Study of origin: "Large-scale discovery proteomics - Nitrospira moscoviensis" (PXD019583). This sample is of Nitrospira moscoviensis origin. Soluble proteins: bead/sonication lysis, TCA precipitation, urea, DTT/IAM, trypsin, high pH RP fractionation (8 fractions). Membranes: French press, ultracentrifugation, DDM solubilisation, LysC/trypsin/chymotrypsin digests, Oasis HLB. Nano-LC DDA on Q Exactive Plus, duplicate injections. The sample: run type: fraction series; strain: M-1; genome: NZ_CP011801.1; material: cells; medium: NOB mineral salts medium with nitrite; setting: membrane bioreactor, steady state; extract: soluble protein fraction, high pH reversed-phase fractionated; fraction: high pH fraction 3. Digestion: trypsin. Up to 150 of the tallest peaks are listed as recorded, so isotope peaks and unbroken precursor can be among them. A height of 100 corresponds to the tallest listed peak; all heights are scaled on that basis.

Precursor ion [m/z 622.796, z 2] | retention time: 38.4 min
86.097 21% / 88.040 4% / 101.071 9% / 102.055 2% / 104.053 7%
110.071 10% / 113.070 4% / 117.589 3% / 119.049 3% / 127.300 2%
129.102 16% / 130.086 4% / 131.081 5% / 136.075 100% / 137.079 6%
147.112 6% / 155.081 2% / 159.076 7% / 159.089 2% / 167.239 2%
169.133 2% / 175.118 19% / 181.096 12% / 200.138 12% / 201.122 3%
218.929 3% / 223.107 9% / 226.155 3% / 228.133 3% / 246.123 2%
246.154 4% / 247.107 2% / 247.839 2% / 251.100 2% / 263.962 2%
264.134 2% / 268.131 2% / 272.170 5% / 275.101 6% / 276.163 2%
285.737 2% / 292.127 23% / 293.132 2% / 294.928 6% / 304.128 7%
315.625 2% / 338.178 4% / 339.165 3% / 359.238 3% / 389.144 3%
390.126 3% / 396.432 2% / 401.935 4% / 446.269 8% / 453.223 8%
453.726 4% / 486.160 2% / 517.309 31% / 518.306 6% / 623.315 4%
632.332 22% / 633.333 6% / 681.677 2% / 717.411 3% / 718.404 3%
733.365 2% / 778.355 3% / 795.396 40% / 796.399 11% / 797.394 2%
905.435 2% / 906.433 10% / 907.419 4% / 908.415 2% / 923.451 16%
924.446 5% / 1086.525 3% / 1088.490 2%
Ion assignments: immonium L/I at 86.097, immonium D at 88.040, immonium Q at 101.071, a_2 at 131.081, immonium Y at 136.075, immonium Y isotope at 137.079, b_2 at 159.076, y_1 at 175.118, int SL at 201.122, int SY-28 at 223.107, y_2 at 246.154, int SY at 251.100, int YQ-28 at 264.134, int YQ at 292.127, int YQ isotope at 293.132, b_3-18 at 304.128, y_3 at 359.238, y_4 at 446.269, y_8-18^2+ at 453.223, y_8-18^2+ isotope at 453.726, y_5 at 517.309, y_6 at 632.332, y_6 isotope at 633.333, y_7 at 795.396, y_7 isotope at 796.399, y_8-18 at 905.435, y_8-17 at 906.433, y_8 at 923.451, y_9 at 1086.525
Peptide candidates:
#1 ASYQYDASLAR (0.99)
Mods: none | Chemical formula: C54H81N15O19 | Calculated monoisotopic mass: 1243.5833 Da | Share of listed intensity explained: 67% | Backbone bonds with an ion: 9 of 10 | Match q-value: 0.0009 | Species: Nitrospira moscoviensis | Precursor neutral mass: 1243.577 Da